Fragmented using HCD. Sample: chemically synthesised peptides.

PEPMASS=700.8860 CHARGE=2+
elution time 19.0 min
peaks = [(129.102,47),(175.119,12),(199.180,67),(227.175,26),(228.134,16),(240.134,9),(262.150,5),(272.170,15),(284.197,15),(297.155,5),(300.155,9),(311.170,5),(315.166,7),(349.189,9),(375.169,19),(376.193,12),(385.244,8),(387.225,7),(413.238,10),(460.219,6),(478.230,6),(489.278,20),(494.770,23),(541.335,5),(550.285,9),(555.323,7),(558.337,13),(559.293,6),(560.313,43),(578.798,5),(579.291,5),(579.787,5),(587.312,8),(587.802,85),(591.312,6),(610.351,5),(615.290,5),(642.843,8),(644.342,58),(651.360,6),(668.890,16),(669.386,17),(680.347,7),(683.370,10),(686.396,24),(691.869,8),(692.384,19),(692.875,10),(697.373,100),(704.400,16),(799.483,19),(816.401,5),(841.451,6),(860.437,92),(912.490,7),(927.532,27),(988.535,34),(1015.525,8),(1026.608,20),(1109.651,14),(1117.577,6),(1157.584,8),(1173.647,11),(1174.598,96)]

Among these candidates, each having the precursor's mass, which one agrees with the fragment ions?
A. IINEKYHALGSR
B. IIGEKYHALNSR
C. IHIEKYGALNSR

B - IIGEKYHALNSR. Matched b and y ions stand at 6 for A, 22 for B and 8 for C.

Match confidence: 99%
Fragment assignments:
y1: 175.119
a2: 199.180
b2: 227.175
LN internal: 228.134
y2: 262.150
b3: 284.197
GEK-H2O internal: 297.155
IGE internal: 300.155
GEK internal: 315.166
y6 2+: 349.189
y3: 376.193
a4: 385.244
b4: 413.238
GEKY internal: 478.230
y4: 489.278
y8 2+: 494.770
b5: 541.335
y9-H2O 2+: 550.285
y9 2+: 559.293
y5: 560.313
y10-H2O 2+: 578.798
y10-NH3 2+: 579.291
y10-NH3 2+ isotope: 579.787
y10 2+: 587.802
y11 2+: 644.342
y6-NH3: 680.347
b6-H2O: 686.396
y6: 697.373
b6: 704.400
b7: 841.451
y7: 860.437
b8: 912.490
y8: 988.535
y9: 1117.577
y10-NH3: 1157.584
y10: 1174.598